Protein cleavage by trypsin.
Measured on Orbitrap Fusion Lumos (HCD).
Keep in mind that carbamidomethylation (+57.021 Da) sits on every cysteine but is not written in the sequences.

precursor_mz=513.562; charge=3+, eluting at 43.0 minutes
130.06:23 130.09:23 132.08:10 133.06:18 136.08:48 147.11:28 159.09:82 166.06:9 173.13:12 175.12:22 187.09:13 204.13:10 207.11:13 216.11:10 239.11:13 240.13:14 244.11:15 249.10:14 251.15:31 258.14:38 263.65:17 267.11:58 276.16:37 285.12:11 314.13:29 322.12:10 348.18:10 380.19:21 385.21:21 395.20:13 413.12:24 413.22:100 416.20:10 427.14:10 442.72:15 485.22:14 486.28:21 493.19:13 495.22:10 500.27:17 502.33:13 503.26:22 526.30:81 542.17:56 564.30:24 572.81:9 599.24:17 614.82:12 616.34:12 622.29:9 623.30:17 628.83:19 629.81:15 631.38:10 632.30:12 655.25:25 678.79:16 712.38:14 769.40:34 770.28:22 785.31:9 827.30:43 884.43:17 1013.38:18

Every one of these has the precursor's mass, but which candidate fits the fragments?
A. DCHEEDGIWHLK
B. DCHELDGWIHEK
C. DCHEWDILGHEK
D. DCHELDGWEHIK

Option B: DCHELDGWIHEK.

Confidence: 99%
Identified fragments: y1 147.11, y2 276.16, y3 413.22, y3++ 207.11, y4 526.30, y4++ 263.65, y5 712.38, y6 769.40, y6++ 385.21, y7 884.43, y7++ 442.72, y10++ 632.30, b3 413.12, b4 542.17, b5 655.25, b6 770.28, b7 827.30, b8 1013.38, y1-NH3 130.09, y2-H2O 258.14, y3-H2O 395.20, y5-NH3++ 348.18, y10-H2O++ 623.30, internal-GW-CO 216.11, internal-HE-CO 239.11, internal-GW 244.11, internal-HE-H2O 249.10, internal-IH 251.15, internal-HE 267.11, internal-HEL 380.19, internal-CHE 427.14, imm W 159.09